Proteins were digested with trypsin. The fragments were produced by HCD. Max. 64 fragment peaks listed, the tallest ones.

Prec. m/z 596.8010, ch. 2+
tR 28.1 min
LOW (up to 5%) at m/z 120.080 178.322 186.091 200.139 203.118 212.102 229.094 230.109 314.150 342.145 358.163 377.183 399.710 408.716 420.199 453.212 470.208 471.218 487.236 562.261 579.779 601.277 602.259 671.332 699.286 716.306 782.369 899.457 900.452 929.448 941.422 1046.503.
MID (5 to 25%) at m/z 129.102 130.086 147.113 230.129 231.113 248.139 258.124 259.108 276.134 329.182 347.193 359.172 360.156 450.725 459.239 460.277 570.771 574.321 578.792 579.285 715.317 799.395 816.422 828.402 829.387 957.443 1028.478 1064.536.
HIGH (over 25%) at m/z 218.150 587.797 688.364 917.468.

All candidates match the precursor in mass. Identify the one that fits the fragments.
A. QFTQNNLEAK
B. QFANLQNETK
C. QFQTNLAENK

It's A: QFTQNNLEAK.

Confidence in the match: confident, 99%
What each peak is: 147.113: y1+, 218.150: y2+, 347.193: y3+, 460.277: y4+, 574.321: y5+, 688.364: y6+, 816.422: y7+, 408.716: y7++, 917.468: y8+, 459.239: y8++, 1064.536: y9+, 276.134: b2+, 377.183: b3+, 129.102: y1-H2O+, 130.086: y1-NH3+, 200.139: y2-H2O+, 329.182: y3-H2O+, 671.332: y6-NH3+, 799.395: y7-NH3+, 399.710: y7-H2O++, 899.457: y8-H2O+, 450.725: y8-NH3++, 258.124: b2-H2O+, 259.108: b2-NH3+, 359.172: b3-H2O+, 360.156: b3-NH3+, 487.236: b4-H2O+, 601.277: b5-H2O+, 602.259: b5-NH3+, 715.317: b6-H2O+, 716.306: b6-NH3+, 828.402: b7-H2O+, 829.387: b7-NH3+, 957.443: b8-H2O+, 1028.478: b9-H2O+, 248.139: a2+, 587.797: prec-H2O++, 229.094: int NN, 471.218: int NNLE, 120.080: immonium F